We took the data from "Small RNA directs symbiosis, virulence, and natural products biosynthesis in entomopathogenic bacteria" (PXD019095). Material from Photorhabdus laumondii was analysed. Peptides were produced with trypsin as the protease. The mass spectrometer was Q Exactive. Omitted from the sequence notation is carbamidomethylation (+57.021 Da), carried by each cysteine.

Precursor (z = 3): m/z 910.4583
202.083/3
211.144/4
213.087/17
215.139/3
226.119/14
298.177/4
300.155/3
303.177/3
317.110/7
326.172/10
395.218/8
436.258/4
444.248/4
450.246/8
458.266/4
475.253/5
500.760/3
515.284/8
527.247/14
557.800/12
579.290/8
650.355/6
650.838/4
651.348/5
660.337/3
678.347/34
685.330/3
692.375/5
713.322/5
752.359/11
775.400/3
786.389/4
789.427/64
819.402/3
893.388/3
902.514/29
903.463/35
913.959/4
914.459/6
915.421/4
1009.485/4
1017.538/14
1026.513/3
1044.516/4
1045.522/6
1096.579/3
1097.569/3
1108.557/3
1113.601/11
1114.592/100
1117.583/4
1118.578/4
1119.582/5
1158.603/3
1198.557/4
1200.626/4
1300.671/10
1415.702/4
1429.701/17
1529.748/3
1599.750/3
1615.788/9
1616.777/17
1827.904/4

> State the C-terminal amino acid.
Arginine (R).

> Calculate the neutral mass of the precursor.
2728.353 Da, calculated as (m/z − 1.00728) × 3.

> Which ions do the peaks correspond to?
y2 +QR: 303.177
y3 +F: 450.246
y4 +E: 579.290
y5 +I: 692.375
y6 +P: 789.427
y6(2+): 395.218
y7 +L: 902.514
y8 +D: 1017.538
y9 +P: 1114.592
y9(2+): 557.800
y10 +W: 1300.671
y10(2+): 650.838
y11 +D: 1415.702
y12 +N: 1529.748
y13 +S: 1616.777
y15(2+) +PI: 913.959
y17(2+) +PQ: 1026.513
b4: 444.248
b5 +A: 515.284
b6 +Y: 678.347
b7 +P: 775.400
b8 +Q: 903.463
b9(2+) +P: 500.760
b10 +I: 1113.601
b11 +S: 1200.626
b13 +ND: 1429.701
b14 +W: 1615.788
y9-NH3: 1097.569
y13-NH3: 1599.750
b6-H2O: 660.337
b10-NH3: 1096.579
a6: 650.355
internal SN: 202.083
internal PI: 211.144
internal PD: 213.087
internal PQ: 226.119
internal PIS: 298.177
internal DIA: 300.155
internal SND: 317.110
internal PDL: 326.172
internal PQPI: 436.258
internal PISND: 527.247
internal PISNDW: 713.322
y10(2+) isotope: 651.348
y15(2+) isotope: 914.459

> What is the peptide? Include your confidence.
KSDIAYPQPISNDWPDLPIEFQR (0.99)

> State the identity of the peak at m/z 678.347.
The peak at m/z 678.347 belongs to b6, i.e. the first 6 residues (KSDIAY), charge 1+.

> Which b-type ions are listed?
b4, b5, b6, b7, b8, b9, b10, b11, b13 and b14.